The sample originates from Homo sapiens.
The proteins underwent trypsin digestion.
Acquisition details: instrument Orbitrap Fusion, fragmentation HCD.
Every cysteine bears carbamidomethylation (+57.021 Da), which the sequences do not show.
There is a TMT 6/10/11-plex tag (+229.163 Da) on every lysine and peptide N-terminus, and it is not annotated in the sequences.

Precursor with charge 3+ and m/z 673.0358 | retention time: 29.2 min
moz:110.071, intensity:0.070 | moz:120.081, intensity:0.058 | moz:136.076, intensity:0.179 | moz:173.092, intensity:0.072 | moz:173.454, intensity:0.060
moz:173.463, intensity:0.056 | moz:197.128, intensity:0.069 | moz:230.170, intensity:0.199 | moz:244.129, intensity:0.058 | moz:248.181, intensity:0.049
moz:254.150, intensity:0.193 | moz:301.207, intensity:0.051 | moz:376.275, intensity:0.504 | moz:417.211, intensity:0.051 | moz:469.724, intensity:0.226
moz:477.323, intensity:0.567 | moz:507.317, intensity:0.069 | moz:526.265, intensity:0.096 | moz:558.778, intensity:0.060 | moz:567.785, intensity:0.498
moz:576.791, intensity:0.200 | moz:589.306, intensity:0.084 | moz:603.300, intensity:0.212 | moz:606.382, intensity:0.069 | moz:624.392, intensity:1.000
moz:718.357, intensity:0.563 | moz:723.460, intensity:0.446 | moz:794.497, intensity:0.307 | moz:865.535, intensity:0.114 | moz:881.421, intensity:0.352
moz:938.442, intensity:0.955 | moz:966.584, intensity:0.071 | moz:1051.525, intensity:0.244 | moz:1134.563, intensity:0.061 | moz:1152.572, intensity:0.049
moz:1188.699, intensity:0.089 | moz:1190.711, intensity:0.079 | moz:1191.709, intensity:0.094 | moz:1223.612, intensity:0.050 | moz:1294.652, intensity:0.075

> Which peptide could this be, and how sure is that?
ANSTDYGLTAAVFTK [99%]

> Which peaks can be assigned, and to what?
120.081 is imm. F; 136.076 is imm. Y; 173.092 is TA internal; 230.170 is whole tag; 244.129 is TAA internal; 301.207 is b1; 376.275 is y1; 477.323 is y2; 606.382 is y3-H2O; 624.392 is y3; 718.357 is b5; 723.460 is y4; 794.497 is y5; 865.535 is y6; 881.421 is b6; 938.442 is b7; 966.584 is y7; 1051.525 is b8; 1134.563 is b9-H2O; 1152.572 is b9; 1223.612 is b10; 1294.652 is b11

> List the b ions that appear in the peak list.
b1, b5, b6, b7, b8, b9, b10 and b11.

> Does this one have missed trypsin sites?
None present.